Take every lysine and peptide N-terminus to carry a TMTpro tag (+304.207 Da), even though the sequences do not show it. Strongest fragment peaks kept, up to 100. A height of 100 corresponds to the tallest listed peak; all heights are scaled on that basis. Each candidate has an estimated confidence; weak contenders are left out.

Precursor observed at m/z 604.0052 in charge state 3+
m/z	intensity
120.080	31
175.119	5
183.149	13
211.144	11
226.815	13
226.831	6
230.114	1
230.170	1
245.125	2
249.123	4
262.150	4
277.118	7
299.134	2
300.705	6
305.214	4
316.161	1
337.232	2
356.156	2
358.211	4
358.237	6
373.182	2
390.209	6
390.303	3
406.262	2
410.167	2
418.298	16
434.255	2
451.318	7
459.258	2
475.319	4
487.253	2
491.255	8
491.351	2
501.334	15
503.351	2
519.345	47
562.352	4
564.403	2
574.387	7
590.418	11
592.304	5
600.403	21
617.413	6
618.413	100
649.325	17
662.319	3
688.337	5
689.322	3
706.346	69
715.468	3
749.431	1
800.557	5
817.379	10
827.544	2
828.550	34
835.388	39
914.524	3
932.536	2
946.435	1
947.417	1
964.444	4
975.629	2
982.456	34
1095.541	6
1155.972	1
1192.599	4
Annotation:
m/z 175.119: y1 +R
m/z 262.150: y2 +S
m/z 390.209: y3 +Q
m/z 491.255: y4 +T
m/z 592.304: y5 +T
m/z 649.325: y6 +G
m/z 706.346: y7 +G
m/z 835.388: y8 +E
m/z 982.456: y9 +F
m/z 1095.541: y10 +L
m/z 1192.599: y11 +P
m/z 418.298: b1 +L
m/z 519.345: b2 +T
m/z 618.413: b3 +V
m/z 715.468: b4 +P
m/z 828.550: b5 +L
m/z 245.125: y2-NH3
m/z 373.182: y3-NH3
m/z 316.161: y6-H2O 2+
m/z 688.337: y7-H2O
m/z 689.322: y7-NH3
m/z 817.379: y8-H2O
m/z 964.444: y9-H2O
m/z 501.334: b2-H2O
m/z 600.403: b3-H2O
m/z 390.303: a1
m/z 491.351: a2
m/z 590.418: a3
m/z 800.557: a5
m/z 183.149: internal PL-CO
m/z 211.144: internal PL
m/z 230.114: internal TQ
m/z 249.123: internal FE-CO
m/z 277.118: internal FE
m/z 358.211: internal PLF
m/z 487.253: internal PLFE
m/z 120.080: Imm-F
m/z 305.214: intact tag
Peptide candidates:
1) LTVPLFEGGTTQSR - near certain, 99%
Monoisotopic mass: 1808.9957 Da
Explained intensity: 86%
Protein match: Transporter (B9G79_14060, A0A1Z3NAW0)
Protein positions: 298-311

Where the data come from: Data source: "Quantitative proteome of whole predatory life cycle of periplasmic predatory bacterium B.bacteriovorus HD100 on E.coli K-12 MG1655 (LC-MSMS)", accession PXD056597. The sample was obtained from Bdellovibrio bacteriovorus HD100. The sample: strain: HD100 and K-12 MG1655; material: cell pellet; genotype: wild type; medium: Ca/HEPES buffer. Proteins were digested with trypsin. MS used: Orbitrap Fusion Lumos.